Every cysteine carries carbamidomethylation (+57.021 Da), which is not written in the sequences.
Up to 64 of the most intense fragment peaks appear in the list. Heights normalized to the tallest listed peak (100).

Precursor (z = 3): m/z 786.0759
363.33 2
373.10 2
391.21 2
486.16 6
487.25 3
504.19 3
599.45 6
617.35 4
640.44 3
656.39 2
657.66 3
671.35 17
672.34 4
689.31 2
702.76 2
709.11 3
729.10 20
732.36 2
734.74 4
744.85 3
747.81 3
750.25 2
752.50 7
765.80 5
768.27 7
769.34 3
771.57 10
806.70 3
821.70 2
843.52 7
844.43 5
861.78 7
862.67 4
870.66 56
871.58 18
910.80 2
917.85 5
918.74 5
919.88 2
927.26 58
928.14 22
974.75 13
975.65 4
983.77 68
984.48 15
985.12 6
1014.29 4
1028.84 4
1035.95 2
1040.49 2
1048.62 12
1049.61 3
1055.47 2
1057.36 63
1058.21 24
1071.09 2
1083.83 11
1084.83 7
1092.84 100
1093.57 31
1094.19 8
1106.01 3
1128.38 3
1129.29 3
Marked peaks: {"y20++": 1092.84, "y18++": 983.77, "y19++": 1057.36, "y17++": 927.26, "y16++": 870.66, "y7": 671.35, "y18-H2O++": 974.75, "y20-H2O++": 1083.83, "y7 isotope": 672.34, "b6": 617.35, "b5": 504.19, "b4": 391.21}
Likeliest peptide: TAAFLLPILSQIYTDGPGEALK, carrying a calcium ion in place of two protons (+37.947 Da) at an undetermined site
Certainty: 0.40

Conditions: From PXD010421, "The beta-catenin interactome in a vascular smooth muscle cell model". Taxon: Rattus norvegicus. Experimental condition: strain: A10 (ATCC CRL-1476); material: aortic vascular smooth muscle cells; medium: high glucose DMEM with 10% fetal bovine serum; treatment: rabbit serum control pull-down; extract: immunoprecipitate eluate. The protease used was trypsin. MS/MS on LTQ Orbitrap Elite, fragmentation by CID. The fragment scans are low resolution (about ±0.5 m/z).